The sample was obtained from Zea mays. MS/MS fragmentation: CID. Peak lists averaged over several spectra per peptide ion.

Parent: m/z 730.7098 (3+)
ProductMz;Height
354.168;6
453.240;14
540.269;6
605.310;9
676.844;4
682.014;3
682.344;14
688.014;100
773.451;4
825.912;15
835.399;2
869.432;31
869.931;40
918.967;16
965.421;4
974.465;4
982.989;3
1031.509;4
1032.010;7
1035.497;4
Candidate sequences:
1) GAPQVSGIEAASPDHAAATAVAAK - strong, 90%
Modifications: none
Monoisotopic mass: 2189.1077 Da
Explained intensity: 89%
Order not shown by the fragments: G1-A2, G7-A11, S12-H15, A16-K24
Peak annotations: 773.451 is y9, 605.310 is y13^2, 825.912 is y18^2, 869.432 is y19^2, 918.967 is y20^2, 982.989 is y21^2, 1031.509 is y22^2, 688.014 is y22^3, 354.168 is b4, 453.240 is b5, 540.269 is b6, 974.465 is y21-NH3^2, 869.931 is y19^2 13C, 1032.010 is y22^2 13C